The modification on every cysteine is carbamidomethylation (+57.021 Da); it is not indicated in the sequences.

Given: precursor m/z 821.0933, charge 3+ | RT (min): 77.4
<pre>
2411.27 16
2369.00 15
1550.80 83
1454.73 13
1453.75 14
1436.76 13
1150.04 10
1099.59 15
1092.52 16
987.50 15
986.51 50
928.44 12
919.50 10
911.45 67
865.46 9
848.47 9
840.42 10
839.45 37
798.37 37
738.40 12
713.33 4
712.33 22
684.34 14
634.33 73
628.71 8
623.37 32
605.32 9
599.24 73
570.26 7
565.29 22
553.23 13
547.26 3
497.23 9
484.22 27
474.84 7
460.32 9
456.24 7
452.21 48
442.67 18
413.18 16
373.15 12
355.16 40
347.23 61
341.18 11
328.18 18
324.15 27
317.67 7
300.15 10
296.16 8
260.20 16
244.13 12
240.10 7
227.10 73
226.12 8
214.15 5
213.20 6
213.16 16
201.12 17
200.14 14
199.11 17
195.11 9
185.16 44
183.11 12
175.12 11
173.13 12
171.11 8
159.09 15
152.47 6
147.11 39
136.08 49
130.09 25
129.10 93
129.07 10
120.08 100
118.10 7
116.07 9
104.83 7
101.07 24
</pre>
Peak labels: {"y1": 147.11, "y2": 260.20, "y3": 347.23, "y4": 460.32, "y5": 623.37, "y6": 738.40, "y7": 839.45, "y8": 986.51, "y9": 1099.59, "y12": 1453.75, "y13": 1550.80, "b2": 200.14, "b7": 798.37, "b8": 911.45, "y1-18": 129.10, "y1-17": 130.09, "y10-18^2": 605.32, "b2-17": 183.11, "int IS-28": 173.13, "int PP": 195.11, "int PE-28": 199.11, "int IS": 201.12, "int PE": 227.10, "int ADI": 300.15, "int PPE": 324.15, "int PEQ": 355.16, "int WAD": 373.15, "int PEW": 413.18, "int PPEQ": 452.21, "int PEWA": 484.22, "int PPEQL": 565.29, "int PEWAD": 599.24, "int PEWADI": 712.33, "Imm-Q": 101.07, "Imm-F": 120.08, "Imm-Y": 136.08, "Imm-W": 159.09}
Ranked matches:
* AKPEWADIPPEQLFTDYISLK (99%)
Elemental formula: C116H173N25O34
Bonds covered: 13 of 20
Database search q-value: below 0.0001
Order not fixed by the main ion series: A1-K2, P3-D7, P10-Q12

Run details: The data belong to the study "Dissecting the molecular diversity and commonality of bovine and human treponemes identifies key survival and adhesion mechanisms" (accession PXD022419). Experimental condition: material: cell pellet. Protease: trypsin. The data come from Q Exactive.